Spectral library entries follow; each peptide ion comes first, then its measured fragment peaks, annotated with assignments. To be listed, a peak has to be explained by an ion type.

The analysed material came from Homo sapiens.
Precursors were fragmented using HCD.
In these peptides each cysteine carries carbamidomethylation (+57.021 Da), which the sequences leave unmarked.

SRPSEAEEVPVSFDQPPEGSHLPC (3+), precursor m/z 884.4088
• 101.071 → 47 imm(Q)
• 102.055 → 34 imm(E)
• 110.072 → 22 imm(H)
• 120.081 → 119 imm(F)
• 169.133 → 145 int VP-CO
• 179.048 → 55 y1
• 197.128 → 104 int VP
• 207.113 → 83 int SF-CO
• 227.113 → 18 b2-NH3
• 229.118 → 14 int EV
• 235.108 → 99 int SF
• 244.092 → 51 int DQ
• 244.140 → 53 b2
• 263.103 → 36 int FD
• 266.150 → 111 int PVS-H2O
• 276.101 → 647 y2
• 282.120 → 16 int GSH
• 284.161 → 131 int PVS
• 324.155 → 34 int PPE
• 350.135 → 80 int SFD
• 389.185 → 32 y3
• 391.161 → 45 int FDQ
• 395.204 → 41 int GSHL
• 443.698 → 19 b8(2+)
• 468.208 → 15 int PPEGS
• 478.192 → 42 int SFDQ
• 493.228 → 15 b9(2+)
• 497.227 → 76 y9(2+)
• 508.216 → 16 int PEGSH
• 526.244 → 22 y4
• 546.256 → 168 int PVSFD
• 557.268 → 32 b5
• 605.268 → 61 int PPEGSH
• 621.300 → 148 int PEGSHL
• 628.306 → 30 b6
• 670.298 → 44 y6
• 674.315 → 148 int PVSFDQ
• 757.349 → 86 b7
• 799.336 → 15 y7
• 858.397 → 15 a8
• 886.392 → 423 b8
• 896.394 → 187 y8
• 957.465 → 131 a9
• 967.444 → 19 b9-H2O
• 975.428 → 13 y9-H2O
• 985.459 → 999 b9
• 993.446 → 803 y9
• 1103.497 → 23 y10-H2O
• 1104.479 → 80 y10-NH3
• 1121.501 → 28 y10
• 1153.586 → 39 a11
• 1181.581 → 196 b11
• 1236.531 → 54 y11
• 1250.602 → 47 b12-H2O
• 1268.613 → 54 b12
• 1470.630 → 22 y13
• 1471.639 → 23 y13 13C
• 1530.704 → 73 b14
• 1658.763 → 44 b15
• 1659.761 → 52 b15 13C
Reliability: almost certain

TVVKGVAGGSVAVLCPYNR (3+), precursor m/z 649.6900
• 133.043 → 88 imm(C(cam))
• 136.076 → 106 imm(Y)
• 158.093 → 114 y1-NH3
• 175.119 → 516 y1
• 272.137 → 61 y2-NH3
• 284.197 → 79 int AVL
• 289.161 → 63 y2
• 421.153 → 106 int CPY
• 435.200 → 70 y3-NH3
• 452.226 → 96 y3
• 532.252 → 414 y4-NH3
• 549.278 → 805 y4
• 692.280 → 227 y5-NH3
• 709.309 → 893 y5
• 822.392 → 599 y6
• 921.462 → 667 y7
• 992.498 → 999 y8
• 1178.608 → 80 y10
Reliability: almost certain